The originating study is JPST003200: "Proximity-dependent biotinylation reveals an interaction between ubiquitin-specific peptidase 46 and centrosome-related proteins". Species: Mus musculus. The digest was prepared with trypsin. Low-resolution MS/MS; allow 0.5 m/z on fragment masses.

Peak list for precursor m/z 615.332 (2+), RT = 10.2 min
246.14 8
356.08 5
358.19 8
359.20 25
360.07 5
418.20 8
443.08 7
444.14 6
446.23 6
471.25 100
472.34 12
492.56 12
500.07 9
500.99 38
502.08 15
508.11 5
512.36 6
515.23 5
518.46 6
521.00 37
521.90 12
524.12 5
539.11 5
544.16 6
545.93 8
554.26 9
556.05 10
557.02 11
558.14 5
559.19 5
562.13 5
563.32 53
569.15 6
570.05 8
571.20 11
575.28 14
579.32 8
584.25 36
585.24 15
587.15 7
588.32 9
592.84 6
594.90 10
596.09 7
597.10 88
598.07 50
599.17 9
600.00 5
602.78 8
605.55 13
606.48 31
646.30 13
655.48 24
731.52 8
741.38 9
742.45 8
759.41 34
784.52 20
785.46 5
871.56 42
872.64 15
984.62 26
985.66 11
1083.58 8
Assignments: y4 = 471.25, y5 = 584.25, y6 = 655.48, y7 = 784.52, y8 = 871.56, y9 = 984.62, b3 = 359.20, b4 = 446.23, b5 = 575.28, b6 = 646.30, b7 = 759.41, b10 = 1083.58, b7-H2O = 741.38, a4 = 418.20, parent-H2O++ = 606.48, b3 13C = 360.07, y4 13C = 472.34, y5 13C = 585.24, y7 13C = 785.46, y8 13C = 872.64, y9 13C = 985.66
Best candidate: C[Propionamide]ALSEALPQVK (0.75)
Neutral mass: 1228.649 Da